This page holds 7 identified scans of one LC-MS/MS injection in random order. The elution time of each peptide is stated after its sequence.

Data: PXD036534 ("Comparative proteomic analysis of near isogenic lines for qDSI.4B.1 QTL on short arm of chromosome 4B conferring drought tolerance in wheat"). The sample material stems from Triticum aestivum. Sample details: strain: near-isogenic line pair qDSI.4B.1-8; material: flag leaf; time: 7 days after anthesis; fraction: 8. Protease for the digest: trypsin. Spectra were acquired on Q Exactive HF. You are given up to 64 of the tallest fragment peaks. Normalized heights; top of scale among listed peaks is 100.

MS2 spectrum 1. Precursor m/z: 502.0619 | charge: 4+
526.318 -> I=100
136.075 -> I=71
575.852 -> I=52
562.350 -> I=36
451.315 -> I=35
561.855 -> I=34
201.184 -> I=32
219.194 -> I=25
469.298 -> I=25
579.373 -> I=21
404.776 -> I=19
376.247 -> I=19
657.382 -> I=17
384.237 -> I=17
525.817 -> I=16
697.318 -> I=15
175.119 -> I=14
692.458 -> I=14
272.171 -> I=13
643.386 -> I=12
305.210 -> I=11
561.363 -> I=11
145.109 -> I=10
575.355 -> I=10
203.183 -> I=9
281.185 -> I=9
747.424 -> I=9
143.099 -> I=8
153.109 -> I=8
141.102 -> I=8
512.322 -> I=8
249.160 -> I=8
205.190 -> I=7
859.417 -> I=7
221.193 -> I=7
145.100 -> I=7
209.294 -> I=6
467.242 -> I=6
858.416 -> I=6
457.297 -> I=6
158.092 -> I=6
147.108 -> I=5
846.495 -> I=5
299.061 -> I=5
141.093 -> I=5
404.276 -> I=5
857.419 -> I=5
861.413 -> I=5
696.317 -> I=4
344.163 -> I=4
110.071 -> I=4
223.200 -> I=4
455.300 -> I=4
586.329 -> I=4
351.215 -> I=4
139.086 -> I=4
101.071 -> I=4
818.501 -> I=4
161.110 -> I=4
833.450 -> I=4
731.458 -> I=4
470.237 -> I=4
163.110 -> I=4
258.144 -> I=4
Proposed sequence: [iTRAQ8plex]-AK[iTRAQ8plex]ENVYIQK[iTRAQ8plex]
How sure: 0.99
Alternative assignments: none found
Assignments:
526.318 -> I=100 (b4++)
136.075 -> I=71 (imm Y)
575.852 -> I=52 (b5++)
562.350 -> I=36 (y2-NH3+)
451.315 -> I=35 (y1+)
561.855 -> I=34 (?)
201.184 -> I=32 (?)
219.194 -> I=25 (?)
469.298 -> I=25 (b3++)
579.373 -> I=21 (y2+)
404.776 -> I=19 (b2++)
376.247 -> I=19 (b1+)
657.382 -> I=17 (b6++)
384.237 -> I=17 (?)
525.817 -> I=16 (?)
697.318 -> I=15 (?)
175.119 -> I=14 (?)
692.458 -> I=14 (y3+)
272.171 -> I=13 (?)
643.386 -> I=12 (?)
305.210 -> I=11 (intact tag)
561.363 -> I=11 (y2-H2O+)
145.109 -> I=10 (?)
575.355 -> I=10 (?)
203.183 -> I=9 (?)
281.185 -> I=9 (?)
747.424 -> I=9 (?)
143.099 -> I=8 (?)
153.109 -> I=8 (?)
141.102 -> I=8 (?)
512.322 -> I=8 (?)
249.160 -> I=8 (?)
205.190 -> I=7 (?)
859.417 -> I=7 (?)
221.193 -> I=7 (?)
145.100 -> I=7 (?)
209.294 -> I=6 (?)
467.242 -> I=6 (?)
858.416 -> I=6 (?)
457.297 -> I=6 (?)
158.092 -> I=6 (?)
147.108 -> I=5 (?)
846.495 -> I=5 (?)
299.061 -> I=5 (?)
141.093 -> I=5 (?)
404.276 -> I=5 (?)
857.419 -> I=5 (?)
861.413 -> I=5 (?)
696.317 -> I=4 (?)
344.163 -> I=4 (?)
110.071 -> I=4 (?)
223.200 -> I=4 (?)
455.300 -> I=4 (?)
586.329 -> I=4 (?)
351.215 -> I=4 (?)
139.086 -> I=4 (?)
101.071 -> I=4 (imm Q)
818.501 -> I=4 (?)
161.110 -> I=4 (?)
833.450 -> I=4 (?)
731.458 -> I=4 (?)
470.237 -> I=4 (?)
163.110 -> I=4 (?)
258.144 -> I=4 (?)
tR = 27.8 min

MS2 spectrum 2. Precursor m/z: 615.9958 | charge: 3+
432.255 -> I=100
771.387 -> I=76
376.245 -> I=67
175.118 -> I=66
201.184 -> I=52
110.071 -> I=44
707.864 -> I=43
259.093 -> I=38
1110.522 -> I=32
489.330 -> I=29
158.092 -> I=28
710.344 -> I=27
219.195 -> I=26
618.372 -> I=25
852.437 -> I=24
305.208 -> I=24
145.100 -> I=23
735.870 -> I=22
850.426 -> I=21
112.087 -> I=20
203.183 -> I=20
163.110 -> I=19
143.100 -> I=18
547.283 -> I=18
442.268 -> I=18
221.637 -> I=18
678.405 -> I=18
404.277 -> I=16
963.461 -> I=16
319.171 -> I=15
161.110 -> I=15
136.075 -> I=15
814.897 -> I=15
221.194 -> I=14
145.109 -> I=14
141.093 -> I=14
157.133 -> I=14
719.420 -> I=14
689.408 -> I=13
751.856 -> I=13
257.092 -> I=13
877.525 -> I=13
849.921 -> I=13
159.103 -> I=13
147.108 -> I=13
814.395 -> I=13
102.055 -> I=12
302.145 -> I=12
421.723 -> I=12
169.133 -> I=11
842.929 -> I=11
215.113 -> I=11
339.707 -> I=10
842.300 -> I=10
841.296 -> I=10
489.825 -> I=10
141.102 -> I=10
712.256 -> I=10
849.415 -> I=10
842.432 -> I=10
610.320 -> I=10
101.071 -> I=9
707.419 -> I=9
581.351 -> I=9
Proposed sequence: [iTRAQ8plex]-AIETFNRYDISGR
How sure: 0.99
Alternative assignments: none found
Assignments:
432.255 -> I=100 (y4+)
771.387 -> I=76 (?)
376.245 -> I=67 (b1+)
175.118 -> I=66 (y1+)
201.184 -> I=52 (?)
110.071 -> I=44 (?)
707.864 -> I=43 (b9++)
259.093 -> I=38 (?)
1110.522 -> I=32 (y9-NH3+)
489.330 -> I=29 (b2+)
158.092 -> I=28 (y1-NH3+)
710.344 -> I=27 (y6+)
219.195 -> I=26 (?)
618.372 -> I=25 (b3+)
852.437 -> I=24 (?)
305.208 -> I=24 (?)
145.100 -> I=23 (?)
735.870 -> I=22 (y12++)
850.426 -> I=21 (?)
112.087 -> I=20 (imm R-NH3)
203.183 -> I=20 (?)
163.110 -> I=19 (?)
143.100 -> I=18 (?)
547.283 -> I=18 (y5+)
442.268 -> I=18 (?)
221.637 -> I=18 (?)
678.405 -> I=18 (?)
404.277 -> I=16 (?)
963.461 -> I=16 (y8-NH3+)
319.171 -> I=15 (y3+)
161.110 -> I=15 (?)
136.075 -> I=15 (imm Y)
814.897 -> I=15 (?)
221.194 -> I=14 (?)
145.109 -> I=14 (?)
141.093 -> I=14 (?)
157.133 -> I=14 (?)
719.420 -> I=14 (b4+)
689.408 -> I=13 (?)
751.856 -> I=13 (?)
257.092 -> I=13 (?)
877.525 -> I=13 (?)
849.921 -> I=13 (?)
159.103 -> I=13 (?)
147.108 -> I=13 (?)
814.395 -> I=13 (?)
102.055 -> I=12 (imm E)
302.145 -> I=12 (y3-NH3+)
421.723 -> I=12 (?)
169.133 -> I=11 (?)
842.929 -> I=11 (?)
215.113 -> I=11 (y2-NH3+)
339.707 -> I=10 (?)
842.300 -> I=10 (?)
841.296 -> I=10 (?)
489.825 -> I=10 (?)
141.102 -> I=10 (?)
712.256 -> I=10 (?)
849.415 -> I=10 (y7-NH3+)
842.432 -> I=10 (?)
610.320 -> I=10 (parent-NH3+++)
101.071 -> I=9 (?)
707.419 -> I=9 (?)
581.351 -> I=9 (?)
tR = 44.6 min

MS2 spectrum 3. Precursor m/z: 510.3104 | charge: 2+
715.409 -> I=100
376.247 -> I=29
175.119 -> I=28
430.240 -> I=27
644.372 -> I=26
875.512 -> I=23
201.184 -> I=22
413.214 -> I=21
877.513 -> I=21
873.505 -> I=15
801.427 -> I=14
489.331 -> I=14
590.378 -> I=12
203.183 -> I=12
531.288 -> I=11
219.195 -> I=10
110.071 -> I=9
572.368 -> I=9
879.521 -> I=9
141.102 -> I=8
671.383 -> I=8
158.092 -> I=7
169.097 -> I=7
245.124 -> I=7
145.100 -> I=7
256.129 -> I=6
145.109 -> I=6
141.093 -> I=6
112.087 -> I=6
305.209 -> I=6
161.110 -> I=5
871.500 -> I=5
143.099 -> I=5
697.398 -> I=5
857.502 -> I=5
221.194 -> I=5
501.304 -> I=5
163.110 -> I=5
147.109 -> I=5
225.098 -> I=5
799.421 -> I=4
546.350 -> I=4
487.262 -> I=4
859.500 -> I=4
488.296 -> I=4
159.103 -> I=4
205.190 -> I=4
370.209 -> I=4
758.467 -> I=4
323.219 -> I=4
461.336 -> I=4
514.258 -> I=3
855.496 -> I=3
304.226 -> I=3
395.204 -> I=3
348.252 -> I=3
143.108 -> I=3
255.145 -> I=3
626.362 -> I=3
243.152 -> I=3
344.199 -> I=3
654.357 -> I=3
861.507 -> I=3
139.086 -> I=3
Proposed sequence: [iTRAQ8plex]-ALTPASR
How sure: 0.98
Alternative assignments: none found
Assignments:
715.409 -> I=100 (?)
376.247 -> I=29 (b1+)
175.119 -> I=28 (y1+)
430.240 -> I=27 (y4+)
644.372 -> I=26 (y6+)
875.512 -> I=23 (?)
201.184 -> I=22 (?)
413.214 -> I=21 (y4-NH3+)
877.513 -> I=21 (?)
873.505 -> I=15 (?)
801.427 -> I=14 (?)
489.331 -> I=14 (b2+)
590.378 -> I=12 (b3+)
203.183 -> I=12 (?)
531.288 -> I=11 (y5+)
219.195 -> I=10 (?)
110.071 -> I=9 (?)
572.368 -> I=9 (b3-H2O+)
879.521 -> I=9 (?)
141.102 -> I=8 (?)
671.383 -> I=8 (?)
158.092 -> I=7 (y1-NH3+)
169.097 -> I=7 (?)
245.124 -> I=7 (y2-NH3+)
145.100 -> I=7 (?)
256.129 -> I=6 (int. PAS)
145.109 -> I=6 (?)
141.093 -> I=6 (?)
112.087 -> I=6 (imm R-NH3)
305.209 -> I=6 (intact tag)
161.110 -> I=5 (?)
871.500 -> I=5 (?)
143.099 -> I=5 (?)
697.398 -> I=5 (?)
857.502 -> I=5 (?)
221.194 -> I=5 (?)
501.304 -> I=5 (parent-H2O++)
163.110 -> I=5 (?)
147.109 -> I=5 (?)
225.098 -> I=5 (?)
799.421 -> I=4 (?)
546.350 -> I=4 (?)
487.262 -> I=4 (?)
859.500 -> I=4 (?)
488.296 -> I=4 (?)
159.103 -> I=4 (?)
205.190 -> I=4 (?)
370.209 -> I=4 (?)
758.467 -> I=4 (b5+)
323.219 -> I=4 (?)
461.336 -> I=4 (a2+)
514.258 -> I=3 (y5-NH3+)
855.496 -> I=3 (?)
304.226 -> I=3 (?)
395.204 -> I=3 (?)
348.252 -> I=3 (a1+)
143.108 -> I=3 (?)
255.145 -> I=3 (?)
626.362 -> I=3 (y6-H2O+)
243.152 -> I=3 (?)
344.199 -> I=3 (?)
654.357 -> I=3 (?)
861.507 -> I=3 (?)
139.086 -> I=3 (?)
tR = 19.2 min

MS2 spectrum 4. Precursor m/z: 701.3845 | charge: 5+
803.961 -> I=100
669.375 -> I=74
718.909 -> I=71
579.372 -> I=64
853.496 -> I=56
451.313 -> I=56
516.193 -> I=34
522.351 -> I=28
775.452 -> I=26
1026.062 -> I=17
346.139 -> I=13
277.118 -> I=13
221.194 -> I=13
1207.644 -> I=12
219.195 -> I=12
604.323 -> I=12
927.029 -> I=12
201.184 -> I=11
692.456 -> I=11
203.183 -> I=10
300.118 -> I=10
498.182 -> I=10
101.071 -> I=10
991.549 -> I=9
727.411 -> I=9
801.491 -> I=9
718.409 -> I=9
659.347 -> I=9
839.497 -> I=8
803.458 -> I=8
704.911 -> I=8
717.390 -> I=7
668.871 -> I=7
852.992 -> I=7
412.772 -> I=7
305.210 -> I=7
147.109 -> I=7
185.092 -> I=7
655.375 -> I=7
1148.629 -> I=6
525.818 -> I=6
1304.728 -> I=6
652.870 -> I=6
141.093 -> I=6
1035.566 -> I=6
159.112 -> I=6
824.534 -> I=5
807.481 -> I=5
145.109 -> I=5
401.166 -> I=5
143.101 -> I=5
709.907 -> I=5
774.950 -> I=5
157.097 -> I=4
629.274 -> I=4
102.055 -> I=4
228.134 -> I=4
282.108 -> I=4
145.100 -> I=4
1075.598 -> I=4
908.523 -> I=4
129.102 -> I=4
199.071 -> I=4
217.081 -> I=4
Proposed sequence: [iTRAQ8plex]-SK[iTRAQ8plex]PETGEVIGVFESVQPSDTDLGAK[iTRAQ8plex]
How sure: 0.99
Alternative assignments: none found
Assignments:
803.961 -> I=100 (b10++)
669.375 -> I=74 (b7++)
718.909 -> I=71 (b8++)
579.372 -> I=64 (y3+)
853.496 -> I=56 (b11++)
451.313 -> I=56 (y1+)
516.193 -> I=34 (int. PSDTD)
522.351 -> I=28 (y2+)
775.452 -> I=26 (b9++)
1026.062 -> I=17 (b14-H2O++)
346.139 -> I=13 (?)
277.118 -> I=13 (int. FE)
221.194 -> I=13 (?)
1207.644 -> I=12 (y9+)
219.195 -> I=12 (?)
604.323 -> I=12 (y9++)
927.029 -> I=12 (b12++)
201.184 -> I=11 (?)
692.456 -> I=11 (y4+)
203.183 -> I=10 (?)
300.118 -> I=10 (int. PSD)
498.182 -> I=10 (?)
101.071 -> I=10 (imm Q)
991.549 -> I=9 (b13++)
727.411 -> I=9 (?)
801.491 -> I=9 (?)
718.409 -> I=9 (?)
659.347 -> I=9 (y10-H2O++)
839.497 -> I=8 (?)
803.458 -> I=8 (?)
704.911 -> I=8 (?)
717.390 -> I=7 (?)
668.871 -> I=7 (?)
852.992 -> I=7 (?)
412.772 -> I=7 (b2++)
305.210 -> I=7 (intact tag)
147.109 -> I=7 (?)
185.092 -> I=7 (int. PS)
655.375 -> I=7 (?)
1148.629 -> I=6 (b16++)
525.818 -> I=6 (b4++)
1304.728 -> I=6 (?)
652.870 -> I=6 (?)
141.093 -> I=6 (?)
1035.566 -> I=6 (?)
159.112 -> I=6 (?)
824.534 -> I=5 (b2+)
807.481 -> I=5 (y5+)
145.109 -> I=5 (?)
401.166 -> I=5 (int. PSDT)
143.101 -> I=5 (?)
709.907 -> I=5 (b8-H2O++)
774.950 -> I=5 (?)
157.097 -> I=4 (int. GV)
629.274 -> I=4 (int. PSDTDL)
102.055 -> I=4 (imm E)
228.134 -> I=4 (int. VQ)
282.108 -> I=4 (int. PSD-H2O)
145.100 -> I=4 (?)
1075.598 -> I=4 (b15-H2O++)
908.523 -> I=4 (y6+)
129.102 -> I=4 (int. GV-CO)
199.071 -> I=4 (int. ES-H2O)
217.081 -> I=4 (int. ES)
tR = 63.5 min

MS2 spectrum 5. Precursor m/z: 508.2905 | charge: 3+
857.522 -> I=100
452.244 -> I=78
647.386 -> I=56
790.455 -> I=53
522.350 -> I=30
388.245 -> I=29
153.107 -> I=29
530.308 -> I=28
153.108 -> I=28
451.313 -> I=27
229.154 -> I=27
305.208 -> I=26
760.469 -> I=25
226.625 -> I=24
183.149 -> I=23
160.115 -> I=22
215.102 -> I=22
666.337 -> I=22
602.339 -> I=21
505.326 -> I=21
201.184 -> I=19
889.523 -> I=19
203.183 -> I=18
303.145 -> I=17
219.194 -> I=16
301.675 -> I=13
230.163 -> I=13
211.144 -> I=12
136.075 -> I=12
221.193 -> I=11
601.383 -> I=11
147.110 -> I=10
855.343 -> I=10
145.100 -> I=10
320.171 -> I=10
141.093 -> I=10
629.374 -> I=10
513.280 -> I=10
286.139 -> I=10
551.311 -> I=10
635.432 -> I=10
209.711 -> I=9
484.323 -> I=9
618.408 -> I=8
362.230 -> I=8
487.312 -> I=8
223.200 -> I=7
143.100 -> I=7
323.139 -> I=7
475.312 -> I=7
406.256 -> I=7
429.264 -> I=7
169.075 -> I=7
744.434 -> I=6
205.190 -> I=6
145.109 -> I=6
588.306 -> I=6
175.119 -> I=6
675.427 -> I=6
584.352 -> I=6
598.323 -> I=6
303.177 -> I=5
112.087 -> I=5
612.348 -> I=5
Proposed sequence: [iTRAQ8plex]-M[Oxidation]VDPLYRVPL
How sure: 0.99
Alternative assignments: none found
Assignments:
857.522 -> I=100 (y7+)
452.244 -> I=78 (b1+)
647.386 -> I=56 (y5+)
790.455 -> I=53 (?)
522.350 -> I=30 (?)
388.245 -> I=29 (?)
153.107 -> I=29 (?)
530.308 -> I=28 (int. PLYR)
153.108 -> I=28 (?)
451.313 -> I=27 (?)
229.154 -> I=27 (y2+)
305.208 -> I=26 (?)
760.469 -> I=25 (y6+)
226.625 -> I=24 (?)
183.149 -> I=23 (?)
160.115 -> I=22 (?)
215.102 -> I=22 (?)
666.337 -> I=22 (b3+)
602.339 -> I=21 (b3-CH4SO+)
505.326 -> I=21 (?)
201.184 -> I=19 (?)
889.523 -> I=19 (?)
203.183 -> I=18 (?)
303.145 -> I=17 (?)
219.194 -> I=16 (?)
301.675 -> I=13 (?)
230.163 -> I=13 (?)
211.144 -> I=12 (y2-H2O+)
136.075 -> I=12 (imm Y)
221.193 -> I=11 (?)
601.383 -> I=11 (?)
147.110 -> I=10 (?)
855.343 -> I=10 (?)
145.100 -> I=10 (?)
320.171 -> I=10 (?)
141.093 -> I=10 (?)
629.374 -> I=10 (int. PLYRV)
513.280 -> I=10 (?)
286.139 -> I=10 (?)
551.311 -> I=10 (b2+)
635.432 -> I=10 (?)
209.711 -> I=9 (?)
484.323 -> I=9 (y4+)
618.408 -> I=8 (?)
362.230 -> I=8 (?)
487.312 -> I=8 (?)
223.200 -> I=7 (?)
143.100 -> I=7 (?)
323.139 -> I=7 (?)
475.312 -> I=7 (?)
406.256 -> I=7 (?)
429.264 -> I=7 (y7++)
169.075 -> I=7 (?)
744.434 -> I=6 (?)
205.190 -> I=6 (?)
145.109 -> I=6 (?)
588.306 -> I=6 (?)
175.119 -> I=6 (?)
675.427 -> I=6 (?)
584.352 -> I=6 (?)
598.323 -> I=6 (b7++)
303.177 -> I=5 (?)
112.087 -> I=5 (imm R-NH3)
612.348 -> I=5 (?)
tR = 59.5 min

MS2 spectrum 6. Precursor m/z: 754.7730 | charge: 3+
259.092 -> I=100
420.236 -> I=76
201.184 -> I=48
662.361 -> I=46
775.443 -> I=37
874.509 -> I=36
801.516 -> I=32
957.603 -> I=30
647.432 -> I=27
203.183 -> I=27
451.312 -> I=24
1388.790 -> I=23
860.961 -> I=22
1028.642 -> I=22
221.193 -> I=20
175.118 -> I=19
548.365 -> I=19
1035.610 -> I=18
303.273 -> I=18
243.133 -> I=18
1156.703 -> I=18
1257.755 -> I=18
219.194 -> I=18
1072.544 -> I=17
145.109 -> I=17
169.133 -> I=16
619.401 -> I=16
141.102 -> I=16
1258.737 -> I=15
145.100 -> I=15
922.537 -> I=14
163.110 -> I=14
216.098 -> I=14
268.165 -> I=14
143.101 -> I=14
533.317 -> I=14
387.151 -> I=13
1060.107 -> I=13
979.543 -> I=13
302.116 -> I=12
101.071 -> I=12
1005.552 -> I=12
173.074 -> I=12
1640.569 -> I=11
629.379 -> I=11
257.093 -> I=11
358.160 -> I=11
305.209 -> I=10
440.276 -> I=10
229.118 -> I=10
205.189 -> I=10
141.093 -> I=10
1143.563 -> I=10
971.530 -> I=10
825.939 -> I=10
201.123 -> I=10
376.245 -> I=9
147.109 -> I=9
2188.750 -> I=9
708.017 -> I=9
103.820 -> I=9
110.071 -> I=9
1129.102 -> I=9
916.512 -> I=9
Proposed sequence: [iTRAQ8plex]-DIELVMTQAGVPRPK[iTRAQ8plex]
How sure: 0.99
Alternative assignments: none found
Assignments:
259.092 -> I=100 (?)
420.236 -> I=76 (b1+)
201.184 -> I=48 (?)
662.361 -> I=46 (b3+)
775.443 -> I=37 (b4+)
874.509 -> I=36 (b5+)
801.516 -> I=32 (y4+)
957.603 -> I=30 (y6+)
647.432 -> I=27 (?)
203.183 -> I=27 (?)
451.312 -> I=24 (y1+)
1388.790 -> I=23 (y10+)
860.961 -> I=22 (?)
1028.642 -> I=22 (y7+)
221.193 -> I=20 (?)
175.118 -> I=19 (?)
548.365 -> I=19 (y2+)
1035.610 -> I=18 (?)
303.273 -> I=18 (?)
243.133 -> I=18 (?)
1156.703 -> I=18 (y8+)
1257.755 -> I=18 (y9+)
219.194 -> I=18 (?)
1072.544 -> I=17 (?)
145.109 -> I=17 (?)
169.133 -> I=16 (?)
619.401 -> I=16 (?)
141.102 -> I=16 (?)
1258.737 -> I=15 (?)
145.100 -> I=15 (?)
922.537 -> I=14 (?)
163.110 -> I=14 (?)
216.098 -> I=14 (?)
268.165 -> I=14 (?)
143.101 -> I=14 (?)
533.317 -> I=14 (b2+)
387.151 -> I=13 (?)
1060.107 -> I=13 (?)
979.543 -> I=13 (?)
302.116 -> I=12 (?)
101.071 -> I=12 (imm Q)
1005.552 -> I=12 (b6+)
173.074 -> I=12 (?)
1640.569 -> I=11 (?)
629.379 -> I=11 (y9++)
257.093 -> I=11 (?)
358.160 -> I=11 (?)
305.209 -> I=10 (intact tag)
440.276 -> I=10 (?)
229.118 -> I=10 (?)
205.189 -> I=10 (?)
141.093 -> I=10 (?)
1143.563 -> I=10 (?)
971.530 -> I=10 (?)
825.939 -> I=10 (?)
201.123 -> I=10 (?)
376.245 -> I=9 (?)
147.109 -> I=9 (?)
2188.750 -> I=9 (?)
708.017 -> I=9 (?)
103.820 -> I=9 (?)
110.071 -> I=9 (?)
1129.102 -> I=9 (?)
916.512 -> I=9 (?)
tR = 57.9 min

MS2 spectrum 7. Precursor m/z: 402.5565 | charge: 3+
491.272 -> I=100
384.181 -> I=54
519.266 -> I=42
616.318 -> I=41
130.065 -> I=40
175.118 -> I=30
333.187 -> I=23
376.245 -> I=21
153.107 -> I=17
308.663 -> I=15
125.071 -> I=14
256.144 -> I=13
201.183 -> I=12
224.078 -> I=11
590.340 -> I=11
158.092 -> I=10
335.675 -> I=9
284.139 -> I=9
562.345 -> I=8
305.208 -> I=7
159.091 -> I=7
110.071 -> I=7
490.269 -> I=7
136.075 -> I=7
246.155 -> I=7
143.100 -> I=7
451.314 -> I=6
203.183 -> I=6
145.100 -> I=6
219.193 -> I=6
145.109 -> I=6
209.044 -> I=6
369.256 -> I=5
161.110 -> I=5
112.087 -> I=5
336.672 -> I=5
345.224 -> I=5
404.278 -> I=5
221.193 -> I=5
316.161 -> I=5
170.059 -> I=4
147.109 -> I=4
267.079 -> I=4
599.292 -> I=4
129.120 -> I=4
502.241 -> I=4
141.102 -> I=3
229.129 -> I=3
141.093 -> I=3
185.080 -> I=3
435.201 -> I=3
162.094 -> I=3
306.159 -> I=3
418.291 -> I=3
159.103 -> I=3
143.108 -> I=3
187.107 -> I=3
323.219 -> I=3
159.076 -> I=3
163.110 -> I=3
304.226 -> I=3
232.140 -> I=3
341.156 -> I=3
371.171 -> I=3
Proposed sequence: [iTRAQ8plex]-ADVPWSAR
How sure: 0.99
Alternative assignments: none found
Assignments:
491.272 -> I=100 (b2+)
384.181 -> I=54 (?)
519.266 -> I=42 (y4+)
616.318 -> I=41 (y5+)
130.065 -> I=40 (?)
175.118 -> I=30 (y1+)
333.187 -> I=23 (y3+)
376.245 -> I=21 (b1+)
153.107 -> I=17 (?)
308.663 -> I=15 (y5++)
125.071 -> I=14 (?)
256.144 -> I=13 (int. PW-CO)
201.183 -> I=12 (?)
224.078 -> I=11 (?)
590.340 -> I=11 (b3+)
158.092 -> I=10 (y1-NH3+)
335.675 -> I=9 (?)
284.139 -> I=9 (int. PW)
562.345 -> I=8 (a3+)
305.208 -> I=7 (?)
159.091 -> I=7 (imm W)
110.071 -> I=7 (?)
490.269 -> I=7 (?)
136.075 -> I=7 (?)
246.155 -> I=7 (y2+)
143.100 -> I=7 (?)
451.314 -> I=6 (?)
203.183 -> I=6 (?)
145.100 -> I=6 (?)
219.193 -> I=6 (?)
145.109 -> I=6 (?)
209.044 -> I=6 (?)
369.256 -> I=5 (?)
161.110 -> I=5 (?)
112.087 -> I=5 (imm R-NH3)
336.672 -> I=5 (?)
345.224 -> I=5 (?)
404.278 -> I=5 (?)
221.193 -> I=5 (?)
316.161 -> I=5 (y3-NH3+)
170.059 -> I=4 (?)
147.109 -> I=4 (?)
267.079 -> I=4 (?)
599.292 -> I=4 (y5-NH3+)
129.120 -> I=4 (?)
502.241 -> I=4 (y4-NH3+)
141.102 -> I=3 (?)
229.129 -> I=3 (y2-NH3+)
141.093 -> I=3 (?)
185.080 -> I=3 (?)
435.201 -> I=3 (?)
162.094 -> I=3 (?)
306.159 -> I=3 (?)
418.291 -> I=3 (?)
159.103 -> I=3 (?)
143.108 -> I=3 (?)
187.107 -> I=3 (?)
323.219 -> I=3 (?)
159.076 -> I=3 (int. SA)
163.110 -> I=3 (?)
304.226 -> I=3 (?)
232.140 -> I=3 (?)
341.156 -> I=3 (?)
371.171 -> I=3 (int. PWS)
tR = 32.4 min